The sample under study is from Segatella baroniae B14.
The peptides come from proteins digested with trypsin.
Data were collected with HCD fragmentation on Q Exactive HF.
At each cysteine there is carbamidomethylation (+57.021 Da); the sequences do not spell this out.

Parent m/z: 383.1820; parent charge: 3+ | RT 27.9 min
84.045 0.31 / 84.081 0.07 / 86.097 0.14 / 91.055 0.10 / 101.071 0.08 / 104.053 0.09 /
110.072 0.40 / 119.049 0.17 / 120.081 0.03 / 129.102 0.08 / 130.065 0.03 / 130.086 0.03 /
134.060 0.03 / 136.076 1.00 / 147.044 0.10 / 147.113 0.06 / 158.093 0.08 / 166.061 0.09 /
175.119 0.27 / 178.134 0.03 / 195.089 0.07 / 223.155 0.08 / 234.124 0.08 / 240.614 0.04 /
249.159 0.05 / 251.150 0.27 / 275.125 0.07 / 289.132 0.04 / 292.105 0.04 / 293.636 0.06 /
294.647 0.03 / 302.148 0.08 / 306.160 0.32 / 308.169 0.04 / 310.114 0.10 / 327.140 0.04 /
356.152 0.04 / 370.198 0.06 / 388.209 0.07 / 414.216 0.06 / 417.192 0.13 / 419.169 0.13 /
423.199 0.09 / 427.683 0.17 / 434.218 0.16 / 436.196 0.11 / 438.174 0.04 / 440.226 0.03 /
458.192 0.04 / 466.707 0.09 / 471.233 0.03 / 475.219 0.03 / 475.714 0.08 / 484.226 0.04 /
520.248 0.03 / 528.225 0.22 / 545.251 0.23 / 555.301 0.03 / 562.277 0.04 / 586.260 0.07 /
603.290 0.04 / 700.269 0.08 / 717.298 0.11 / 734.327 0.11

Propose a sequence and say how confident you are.
YLHGDQQMR (confidence 99%)

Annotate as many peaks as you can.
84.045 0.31 imm. Q-NH3 / 84.081 0.07 n/a / 86.097 0.14 imm. L/I / 91.055 0.10 n/a / 101.071 0.08 imm. Q / 104.053 0.09 imm. M /
110.072 0.40 imm. H / 119.049 0.17 n/a / 120.081 0.03 n/a / 129.102 0.08 n/a / 130.065 0.03 n/a / 130.086 0.03 n/a /
134.060 0.03 n/a / 136.076 1.00 imm. Y / 147.044 0.10 n/a / 147.113 0.06 n/a / 158.093 0.08 y1-NH3 / 166.061 0.09 n/a /
175.119 0.27 y1 / 178.134 0.03 n/a / 195.089 0.07 internal HG / 223.155 0.08 internal LH-CO / 234.124 0.08 n/a / 240.614 0.04 n/a /
249.159 0.05 a2 / 251.150 0.27 internal LH / 275.125 0.07 n/a / 289.132 0.04 y2-NH3 / 292.105 0.04 n/a / 293.636 0.06 b5++ /
294.647 0.03 n/a / 302.148 0.08 n/a / 306.160 0.32 y2 / 308.169 0.04 n/a / 310.114 0.10 internal HGD / 327.140 0.04 n/a /
356.152 0.04 n/a / 370.198 0.06 n/a / 388.209 0.07 n/a / 414.216 0.06 b3 / 417.192 0.13 y3-NH3 / 419.169 0.13 n/a /
423.199 0.09 internal LHGD / 427.683 0.17 y7-NH3++ / 434.218 0.16 y3 / 436.196 0.11 y7++ / 438.174 0.04 internal HGDQ / 440.226 0.03 n/a /
458.192 0.04 n/a / 466.707 0.09 n/a / 471.233 0.03 b4 / 475.219 0.03 n/a / 475.714 0.08 n/a / 484.226 0.04 y8-NH3++ /
520.248 0.03 n/a / 528.225 0.22 n/a / 545.251 0.23 y4-NH3 / 555.301 0.03 n/a / 562.277 0.04 y4 / 586.260 0.07 b5 /
603.290 0.04 n/a / 700.269 0.08 n/a / 717.298 0.11 y6-NH3 / 734.327 0.11 y6

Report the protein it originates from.
non-reducing end alpha-L-arabinofuranosidase (PBR_2496, D8DZD6), residues 140 to 148.